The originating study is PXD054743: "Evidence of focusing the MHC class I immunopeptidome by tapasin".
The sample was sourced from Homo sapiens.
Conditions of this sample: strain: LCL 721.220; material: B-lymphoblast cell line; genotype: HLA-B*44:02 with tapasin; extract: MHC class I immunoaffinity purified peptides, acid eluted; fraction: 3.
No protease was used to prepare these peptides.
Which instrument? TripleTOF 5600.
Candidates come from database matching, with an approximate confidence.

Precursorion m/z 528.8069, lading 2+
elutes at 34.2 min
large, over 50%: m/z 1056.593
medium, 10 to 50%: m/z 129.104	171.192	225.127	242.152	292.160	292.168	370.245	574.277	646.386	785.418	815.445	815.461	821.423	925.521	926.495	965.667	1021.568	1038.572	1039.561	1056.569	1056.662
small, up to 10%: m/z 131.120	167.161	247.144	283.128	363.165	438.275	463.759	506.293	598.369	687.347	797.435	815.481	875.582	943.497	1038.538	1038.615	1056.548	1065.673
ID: LQKIYKTY 99%
Modified residues: none
Error: -2.2 ppm
Share of listed intensity explained: 28%
Bond coverage: 6 of 7
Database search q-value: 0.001
Taxon: Homo sapiens
Neutral mass: 1055.599 Da
Ions assigned: 225.127: b2-NH3, 242.152: b2, 283.128: y2, 370.245: b3, 438.275: b7^2, 463.759: y7-NH3^2, 506.293: IYKT internal, 574.277: y4, 646.386: b5, 815.461: y6, 925.521: y7-H2O, 926.495: y7-NH3